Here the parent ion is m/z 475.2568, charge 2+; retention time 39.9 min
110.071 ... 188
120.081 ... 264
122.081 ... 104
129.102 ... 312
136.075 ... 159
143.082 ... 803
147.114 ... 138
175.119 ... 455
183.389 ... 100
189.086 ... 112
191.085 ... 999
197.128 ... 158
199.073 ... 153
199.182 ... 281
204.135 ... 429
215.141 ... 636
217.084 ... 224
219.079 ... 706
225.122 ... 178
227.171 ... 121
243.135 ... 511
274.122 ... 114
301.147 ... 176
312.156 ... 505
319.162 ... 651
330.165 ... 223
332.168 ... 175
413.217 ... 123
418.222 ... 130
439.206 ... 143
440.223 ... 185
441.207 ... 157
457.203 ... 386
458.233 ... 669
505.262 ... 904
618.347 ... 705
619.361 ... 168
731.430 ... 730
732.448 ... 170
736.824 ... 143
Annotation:
147.114	y1 +K
204.135	y2 +G
319.162	y3 +D
505.262	y5 +SV
618.347	y6 +I
731.430	y7 +L
219.079	b2 +SM
332.168	b3 +L
129.102	y1-H2O
191.085	a2
ID: SMLISVDGK
P(correct): 0.99
Formula: C40H72N10O14S; Mass error: +4.2 ppm; Bond coverage: 6 of 8; Order not shown by the fragments: S1-M2, S5-V6

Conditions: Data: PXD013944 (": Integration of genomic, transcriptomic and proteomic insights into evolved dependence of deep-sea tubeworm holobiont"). Conditions of this sample: organism: Paraescarpia echinospica with endosymbiont; material: trophosome; setting: deep-sea cold seep. Proteolytic enzyme: trypsin. MS instrument: LTQ Orbitrap.